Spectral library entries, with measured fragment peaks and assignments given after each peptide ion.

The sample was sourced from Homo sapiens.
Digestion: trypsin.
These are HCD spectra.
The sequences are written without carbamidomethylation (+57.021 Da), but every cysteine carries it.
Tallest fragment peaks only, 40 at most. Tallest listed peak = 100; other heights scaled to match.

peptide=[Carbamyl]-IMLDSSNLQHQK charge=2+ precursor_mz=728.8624
1056.509 / 100% y9
157.097 / 88% b1
288.138 / 86% b2
129.103 / 81% a1
941.482 / 61% y8
412.231 / 59% y3
1169.592 / 55% y10
217.137 / 55% internal-ML-CO
854.451 / 30% y7
360.159 / 29% internal-MLD
245.132 / 29% internal-ML
907.474 / 28%
585.301 / 23% y10++
650.820 / 22% y11++
1300.634 / 20% y11
767.418 / 19% y6
1039.487 / 18% y9-NH3
540.291 / 18% y4
258.145 / 18% y2-NH3
266.125 / 18% internal-QH
147.113 / 17% y1
136.076 / 16%
275.172 / 16% y2
169.134 / 15%
653.374 / 14% y5
644.800 / 14%
175.119 / 12%
1151.555 / 12%
120.081 / 12%
523.266 / 12% y4-NH3
260.143 / 11% a2
1022.489 / 11%
130.087 / 11% y1-NH3
257.161 / 11% y2-H2O
782.343 / 10%
1038.501 / 10% y9-H2O
401.222 / 10% b3
924.457 / 10% y8-NH3
249.099 / 9%
910.401 / 9%
Est. probability: 99%

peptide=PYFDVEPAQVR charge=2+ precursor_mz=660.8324
233.128 / 100% a2
136.076 / 70% immonium Y
1060.540 / 66% y9
658.334 / 55%
261.122 / 52% b2
570.336 / 49% y5
120.081 / 45% immonium F
913.473 / 42% y8
129.102 / 38%
110.071 / 32%
175.118 / 32% y1
128.107 / 31%
699.380 / 31% y6
798.447 / 28% y7
147.113 / 26%
187.144 / 24%
215.139 / 24%
203.121 / 24%
159.091 / 21%
815.429 / 19%
102.055 / 19% immonium E
523.215 / 19% b4
1223.600 / 18% y10
104.053 / 17%
201.123 / 16%
101.071 / 15% immonium Q
1019.509 / 15%
173.128 / 15%
688.337 / 14%
651.781 / 14%
655.316 / 13%
242.150 / 13%
814.419 / 13%
602.245 / 13%
197.128 / 12%
171.112 / 12%
130.086 / 12%
962.487 / 12%
225.122 / 11%
243.133 / 11%
Est. probability: 99%

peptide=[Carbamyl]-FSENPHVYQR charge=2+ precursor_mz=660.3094
799.419 / 100% y6
638.807 / 71%
400.214 / 43% y6++
466.241 / 43% y3
651.799 / 41% prec-NH3++
565.284 / 32%
913.471 / 25% y7
810.887 / 22%
175.119 / 20% y1
630.296 / 20%
191.081 / 20% b1
351.688 / 16% y5++
702.369 / 16% y5
163.087 / 16% a1
173.129 / 15%
120.081 / 15% immonium F
457.236 / 14% y7++
278.114 / 14% b2
565.773 / 13%
775.375 / 13%
331.125 / 13% internal-SEN
389.145 / 13% b3-H2O
521.755 / 13% y8++
244.093 / 12% internal-EN
643.285 / 12%
566.308 / 11%
887.935 / 11%
1042.492 / 11%
932.444 / 11%
1129.529 / 11% y9
632.336 / 10%
812.372 / 10%
814.078 / 10%
568.281 / 9%
854.371 / 9% b7
512.751 / 9% y8-H2O++
755.311 / 9% b6
629.800 / 9%
260.103 / 9% b2-H2O
478.195 / 9%
Est. probability: 99%